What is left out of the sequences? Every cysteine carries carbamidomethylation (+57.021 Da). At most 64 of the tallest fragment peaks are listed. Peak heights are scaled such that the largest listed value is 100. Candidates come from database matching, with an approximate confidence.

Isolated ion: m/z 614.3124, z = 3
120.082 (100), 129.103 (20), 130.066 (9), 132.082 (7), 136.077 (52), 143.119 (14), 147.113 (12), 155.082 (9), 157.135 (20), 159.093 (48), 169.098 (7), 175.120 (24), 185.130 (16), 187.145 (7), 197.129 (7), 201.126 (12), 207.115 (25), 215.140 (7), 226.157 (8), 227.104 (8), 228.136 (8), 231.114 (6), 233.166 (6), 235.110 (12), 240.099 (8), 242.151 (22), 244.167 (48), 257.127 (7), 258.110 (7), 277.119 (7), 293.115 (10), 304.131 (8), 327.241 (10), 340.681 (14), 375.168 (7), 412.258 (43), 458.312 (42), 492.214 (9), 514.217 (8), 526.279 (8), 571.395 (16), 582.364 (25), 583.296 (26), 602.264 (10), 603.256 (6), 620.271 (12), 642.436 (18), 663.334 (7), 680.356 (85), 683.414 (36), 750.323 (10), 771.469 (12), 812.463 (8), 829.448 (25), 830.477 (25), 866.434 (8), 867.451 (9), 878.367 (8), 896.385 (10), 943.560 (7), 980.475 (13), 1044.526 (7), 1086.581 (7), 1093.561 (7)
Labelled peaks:
- y1 +R, 175.120
- y4 +GFF, 526.279
- y5 +G, 583.296
- y6 +P, 680.356
- y6^2, 340.681
- y7 +W, 866.434
- y8 +N, 980.475
- y9 +I, 1093.561
- b2 +AY, 235.110
- y6-17, 663.334
- b3-18, 304.131
- b4-18, 375.168
- a2, 207.115
- PG internal, 155.082
- VQ internal, 228.136
- QI internal, 242.151
- QQ internal, 257.127
- imm. F, 120.082
- imm. Y, 136.077
- imm. W, 159.093
Best hit: AYSAVQQINWPGGFFR
Conf.: 0.99
Formula: C87H121N23O22
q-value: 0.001
Neutral mass: 1839.915 Da
Order taken from the database: A1-Y2, S3-Q7, G13-F15

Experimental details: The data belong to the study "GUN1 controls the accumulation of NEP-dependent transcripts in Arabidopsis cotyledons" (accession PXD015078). The sample was taken from Arabidopsis thaliana. Recorded for this sample: strain: Col-0; genotype: wild type; material: seedlings (cotyledons); treatment: lincomycin; time: 6 days after sowing; extract: soluble protein fraction. The digestion used trypsin. Source instrument: Q Exactive.